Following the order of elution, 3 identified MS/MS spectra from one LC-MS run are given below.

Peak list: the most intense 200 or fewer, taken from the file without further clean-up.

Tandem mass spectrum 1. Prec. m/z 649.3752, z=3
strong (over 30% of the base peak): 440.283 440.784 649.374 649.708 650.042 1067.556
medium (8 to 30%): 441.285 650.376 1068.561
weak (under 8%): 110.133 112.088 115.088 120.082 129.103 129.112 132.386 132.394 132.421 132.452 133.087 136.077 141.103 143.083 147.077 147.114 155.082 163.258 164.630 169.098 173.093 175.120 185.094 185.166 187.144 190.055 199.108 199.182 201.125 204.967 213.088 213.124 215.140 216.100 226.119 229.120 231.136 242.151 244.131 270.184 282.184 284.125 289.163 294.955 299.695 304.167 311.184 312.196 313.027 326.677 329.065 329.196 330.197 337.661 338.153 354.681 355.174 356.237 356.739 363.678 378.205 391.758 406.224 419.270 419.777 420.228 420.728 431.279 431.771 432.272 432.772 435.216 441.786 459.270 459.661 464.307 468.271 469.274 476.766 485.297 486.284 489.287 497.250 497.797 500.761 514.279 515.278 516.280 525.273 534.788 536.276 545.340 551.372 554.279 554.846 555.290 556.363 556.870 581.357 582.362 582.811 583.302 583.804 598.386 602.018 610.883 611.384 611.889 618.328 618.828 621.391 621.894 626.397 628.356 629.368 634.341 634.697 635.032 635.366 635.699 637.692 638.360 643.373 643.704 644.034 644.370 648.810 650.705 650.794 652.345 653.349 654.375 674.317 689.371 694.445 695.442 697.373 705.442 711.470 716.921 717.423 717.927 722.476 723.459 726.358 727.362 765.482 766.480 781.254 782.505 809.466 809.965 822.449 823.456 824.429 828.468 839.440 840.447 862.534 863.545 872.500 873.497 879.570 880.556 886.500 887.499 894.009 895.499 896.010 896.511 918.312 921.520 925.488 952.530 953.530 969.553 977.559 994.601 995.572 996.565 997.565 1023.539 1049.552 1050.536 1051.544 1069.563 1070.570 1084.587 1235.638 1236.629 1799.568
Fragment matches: y1 +R (175.120), y3 +PG (329.196), y4 +R (485.297), y5 +L (598.386), y5^2 (299.695), y6 +I (711.470), y6^2 (356.237), y7 +A (782.505), y7^2 (391.758), y8 +P (879.570), y8^2 (440.283), y9^2 +D (497.797), y11^2 +II (610.883), y13^2 +PD (716.921), y16^3 +TNR (602.018), b2 +AA (143.083), b3 +T (244.131), b5 +NR (514.279), b7 +PD (726.358), b7^2 (363.678), b8 +I (839.440), b8^2 (420.228), b9 +I (952.530), b9^2 (476.766), b10 +D (1067.556), b11^2 +P (582.811), b12 +A (1235.638), b12^2 (618.328), b15^2 +ILR (809.466), b17^2 +PG (886.500), y3-H2O (311.184), y4-NH3 (468.271), y5-NH3 (581.357), y6-NH3 (694.445), y7-NH3 (765.482), y8-NH3 (862.534), y8-NH3^2 (431.771), y9-NH3 (977.559), y9-NH3^2 (489.287), y10-H2O^2 (545.340), y16-NH3^2 (894.009), b3-H2O (226.119), b5-NH3 (497.250), b7-H2O^2 (354.681), b7-NH3^2 (355.174), b10-H2O (1049.552), b10-NH3 (1050.536), b10-H2O^2 (525.273), a2 (115.088), a5 (486.284), parent-H2O^3 (643.373), parent-NH3^3 (643.704), parent^3 (649.374), internal PA-CO (141.103), internal PG (155.082), internal PA (169.098), internal AT (173.093), internal PD-CO (185.094), internal DI-CO (201.125), internal PD (213.088), internal TN (216.100), internal DI (229.120), internal PAI (282.184), internal DPA (284.125), internal PAILR (551.372), immonium R-NH3 (112.088), y3 M+1 (330.197), y6^2 M+1 (356.739), b8^2 M+1 (420.728), y8-NH3^2 M+1 (432.272), y8-NH3^2 M+2 (432.772), y8^2 M+1 (440.784), y8^2 M+2 (441.285), y8^2 M+3 (441.786), y4-NH3 M+1 (469.274), b5 M+1 (515.278), b5 M+2 (516.280), y5-NH3 M+1 (582.362), y11^2 M+1 (611.384), y11^2 M+2 (611.889), b12^2 M+1 (618.828), parent-NH3^3 M+1 (644.034), parent-NH3^3 M+2 (644.370), parent^3 M+1 (649.708), parent^3 M+2 (650.042), parent^3 M+3 (650.376), y6-NH3 M+1 (695.442), y13^2 M+1 (717.423), y13^2 M+2 (717.927), b7 M+1 (727.362), y7-NH3 M+1 (766.480), b15^2 M+1 (809.965), b8 M+1 (840.447), y8-NH3 M+1 (863.545), b9 M+1 (953.530), b10-NH3 M+1 (1051.544), b10 M+1 (1068.561), b10 M+2 (1069.563), b10 M+3 (1070.570)
Possible identities:
#1 AATNRPDIIDPAILRPGR (prob. 0.90)
Theoretical neutral mass: 1945.0857 Da
Backbone bonds with an ion: 13 of 17
Protein match: Nuclear valosin-containing protein-like (NVL, O15381)

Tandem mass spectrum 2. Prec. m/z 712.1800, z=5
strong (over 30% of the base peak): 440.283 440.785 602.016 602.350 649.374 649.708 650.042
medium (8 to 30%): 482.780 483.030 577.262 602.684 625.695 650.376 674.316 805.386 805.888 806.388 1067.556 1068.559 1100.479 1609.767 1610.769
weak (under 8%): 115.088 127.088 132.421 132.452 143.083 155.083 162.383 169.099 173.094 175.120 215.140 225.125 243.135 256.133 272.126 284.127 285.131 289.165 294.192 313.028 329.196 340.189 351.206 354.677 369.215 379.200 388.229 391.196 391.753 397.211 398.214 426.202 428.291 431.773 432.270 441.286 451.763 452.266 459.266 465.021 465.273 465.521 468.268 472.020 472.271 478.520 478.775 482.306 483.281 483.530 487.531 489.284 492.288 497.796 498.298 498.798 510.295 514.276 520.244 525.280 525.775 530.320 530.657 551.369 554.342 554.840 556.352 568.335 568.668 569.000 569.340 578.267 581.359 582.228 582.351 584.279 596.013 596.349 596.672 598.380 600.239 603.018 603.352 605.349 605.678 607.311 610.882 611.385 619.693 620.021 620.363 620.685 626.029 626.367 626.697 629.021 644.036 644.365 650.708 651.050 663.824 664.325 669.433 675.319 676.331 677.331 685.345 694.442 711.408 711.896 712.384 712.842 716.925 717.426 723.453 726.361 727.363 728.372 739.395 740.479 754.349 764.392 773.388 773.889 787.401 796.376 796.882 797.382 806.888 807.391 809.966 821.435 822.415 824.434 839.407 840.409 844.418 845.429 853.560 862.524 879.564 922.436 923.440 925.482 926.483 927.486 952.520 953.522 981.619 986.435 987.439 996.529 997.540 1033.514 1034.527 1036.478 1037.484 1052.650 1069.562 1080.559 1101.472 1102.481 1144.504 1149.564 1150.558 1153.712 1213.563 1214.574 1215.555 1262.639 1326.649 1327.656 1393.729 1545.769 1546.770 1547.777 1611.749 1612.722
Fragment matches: y1 +R (175.120), y3 +PG (329.196), y5 +LR (598.380), y7^2 +AL (391.753), y8 +P (879.564), y8^2 (440.283), y9^2 +D (497.796), y10^2 +L (554.342), y11^2 +L (610.882), y13^2 +PD (716.925), y14^3 +R (530.320), y15^3 +N (568.335), y16^3 +T (602.016), y17^3 +A (625.695), y4-NH3 (468.268), y5-NH3 (581.359), y6-NH3 (694.442), y8-NH3^2 (431.773), y9-NH3^2 (489.284), b8-H2O (805.386), a2 (173.094), internal DPA (284.127), internal LDPA (397.211), internal PALLR (551.369), internal DPA M+1 (285.131), internal LDPA M+1 (398.214), y8-NH3^2 M+1 (432.270), y8^2 M+1 (440.785), y8^2 M+2 (441.286), y9^2 M+1 (498.298), y9^2 M+2 (498.798), y14^3 M+1 (530.657), y10^2 M+1 (554.840), y15^3 M+1 (568.668), y15^3 M+2 (569.000), y16^3 M+1 (602.350), y16^3 M+2 (602.684), y16^3 M+3 (603.018), y11^2 M+1 (611.385), y17^3 M+1 (626.029), y17^3 M+2 (626.367), y17^3 M+3 (626.697), y13^2 M+1 (717.426), b8-H2O M+1 (806.388), b8-H2O M+2 (807.391)
Possible identities:
#1 AELDGLHSTQDVFVIGATNRPDLLDPALLRPGR (prob. 0.90)
Theoretical neutral mass: 3555.8798 Da
Backbone bonds with an ion: 13 of 32
Protein match: Peroxisomal ATPase PEX6 (PEX6, Q13608)

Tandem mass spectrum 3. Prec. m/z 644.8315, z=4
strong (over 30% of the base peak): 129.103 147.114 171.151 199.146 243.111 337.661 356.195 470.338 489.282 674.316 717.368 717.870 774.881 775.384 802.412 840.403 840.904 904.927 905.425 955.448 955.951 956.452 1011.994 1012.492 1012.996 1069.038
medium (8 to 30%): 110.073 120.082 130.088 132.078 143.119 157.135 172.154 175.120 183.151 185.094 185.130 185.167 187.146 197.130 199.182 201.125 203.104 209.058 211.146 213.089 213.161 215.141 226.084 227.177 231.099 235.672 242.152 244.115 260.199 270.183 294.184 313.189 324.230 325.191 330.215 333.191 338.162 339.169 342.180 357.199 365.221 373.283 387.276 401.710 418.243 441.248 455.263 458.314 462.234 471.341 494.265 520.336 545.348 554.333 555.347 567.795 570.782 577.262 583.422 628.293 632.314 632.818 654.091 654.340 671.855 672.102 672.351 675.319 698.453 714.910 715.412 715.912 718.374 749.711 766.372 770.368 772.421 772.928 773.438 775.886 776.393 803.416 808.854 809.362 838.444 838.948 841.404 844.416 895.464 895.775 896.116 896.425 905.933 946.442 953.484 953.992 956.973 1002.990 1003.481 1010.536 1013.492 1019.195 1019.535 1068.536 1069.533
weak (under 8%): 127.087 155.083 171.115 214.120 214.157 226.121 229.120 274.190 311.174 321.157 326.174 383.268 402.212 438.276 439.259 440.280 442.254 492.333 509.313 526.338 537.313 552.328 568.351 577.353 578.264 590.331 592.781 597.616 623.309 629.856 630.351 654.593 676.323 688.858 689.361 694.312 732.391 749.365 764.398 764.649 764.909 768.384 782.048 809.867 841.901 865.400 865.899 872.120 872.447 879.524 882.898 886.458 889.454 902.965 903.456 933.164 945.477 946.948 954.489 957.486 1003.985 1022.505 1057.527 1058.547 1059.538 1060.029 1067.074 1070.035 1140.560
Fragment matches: y10^2 (567.795), y11^2 +E (632.314), y12^2 +L (688.858), y13^2 +G (717.368), y14^2 +D (774.881), y15^2 +M (840.403), y16^2 +E (904.927), y17^2 +T (955.448), y18^2 +L (1011.994), y19^2 +L (1068.536), b2 +VV (199.146), b3 +N (313.189), b4 +Q (441.248), b5 +L (554.333), y11-H2O^2 (623.309), y14-NH3^2 (766.372), y16-NH3^2 (896.425), y17-H2O^2 (946.442), y18-H2O^2 (1002.990), y18-NH3^2 (1003.481), y19-H2O^2 (1059.538), b9-H2O (1010.536), a2 (171.151), immonium F (120.082), a2 M+1 (172.154), b4 M+1 (442.254), y11^2 M+1 (632.818), y12^2 M+1 (689.361), y13^2 M+1 (717.870), y13^2 M+2 (718.374), y14^2 M+1 (775.384), y14^2 M+2 (775.886), y14^2 M+3 (776.393), y15^2 M+1 (840.904), y15^2 M+2 (841.404), y15^2 M+3 (841.901), y16^2 M+1 (905.425), y16^2 M+2 (905.933), y17-H2O^2 M+1 (946.948), y17^2 M+1 (955.951), y17^2 M+2 (956.452), y18-NH3^2 M+1 (1003.985), y18^2 M+1 (1012.492), y18^2 M+2 (1012.996), y18^2 M+3 (1013.492), y19^2 M+1 (1069.038), y19^2 M+2 (1069.533), y19^2 M+3 (1070.035)
Possible identities:
#1 VVNQLLTEMDGLEARQQVFIMAA (prob. 0.90)
Theoretical neutral mass: 2575.3138 Da
Backbone bonds with an ion: 12 of 22
Protein match: Nuclear valosin-containing protein-like (NVL, O15381)

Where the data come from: The sample derives from Homo sapiens. Fragmented by HCD.